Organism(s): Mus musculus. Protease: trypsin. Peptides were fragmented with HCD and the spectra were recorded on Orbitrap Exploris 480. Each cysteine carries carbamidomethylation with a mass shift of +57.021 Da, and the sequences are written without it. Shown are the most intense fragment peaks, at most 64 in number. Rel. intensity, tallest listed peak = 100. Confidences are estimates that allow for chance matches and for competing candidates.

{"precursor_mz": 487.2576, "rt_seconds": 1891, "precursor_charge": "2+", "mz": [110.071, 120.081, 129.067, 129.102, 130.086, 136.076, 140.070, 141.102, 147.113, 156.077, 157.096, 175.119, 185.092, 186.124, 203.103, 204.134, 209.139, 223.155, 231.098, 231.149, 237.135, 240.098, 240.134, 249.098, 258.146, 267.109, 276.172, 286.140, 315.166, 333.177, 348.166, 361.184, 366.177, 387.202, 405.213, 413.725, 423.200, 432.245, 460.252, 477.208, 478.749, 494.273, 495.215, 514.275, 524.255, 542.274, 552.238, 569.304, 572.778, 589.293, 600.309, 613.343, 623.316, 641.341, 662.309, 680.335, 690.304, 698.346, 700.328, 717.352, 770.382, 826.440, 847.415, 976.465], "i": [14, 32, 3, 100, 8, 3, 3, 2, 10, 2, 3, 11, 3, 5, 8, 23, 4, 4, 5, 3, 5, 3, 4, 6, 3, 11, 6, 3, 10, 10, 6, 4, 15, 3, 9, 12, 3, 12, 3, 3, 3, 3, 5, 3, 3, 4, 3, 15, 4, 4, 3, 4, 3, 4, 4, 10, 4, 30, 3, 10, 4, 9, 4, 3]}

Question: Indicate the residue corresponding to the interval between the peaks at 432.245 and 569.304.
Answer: The distance between the peaks is 137.059, which fits the residue mass of histidine (H), 137.059.

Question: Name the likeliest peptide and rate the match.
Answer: FKEHVEGK
Conf.: high, 99%

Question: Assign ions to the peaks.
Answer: 147.113 y1 +K; 204.134 y2 +G; 333.177 y3 +E; 432.245 y4 +V; 569.304 y5 +H; 698.346 y6 +E; 826.440 y7 +K; 413.725 y7++; 276.172 b2 +FK; 405.213 b3 +E; 542.274 b4 +H; 641.341 b5 +V; 770.382 b6 +E; 129.102 y1-H2O; 130.086 y1-NH3; 186.124 y2-H2O; 315.166 y3-H2O; 680.335 y6-H2O; 387.202 b3-H2O; 514.275 a4; 613.343 a5; 478.749 precursor-NH3++; 209.139 internal-HV-CO; 237.135 internal-HV; 240.134 internal-KE-H2O; 249.098 internal-EH-H2O; 258.146 internal-KE; 267.109 internal-EH; 286.140 internal-VEG; 348.166 internal-EHV-H2O; 366.177 internal-EHV; 423.200 internal-HVEG; 494.273 internal-KEHV; 110.071 immonium H; 120.081 immonium F

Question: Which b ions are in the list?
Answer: b2, b3, b4, b5 and b6.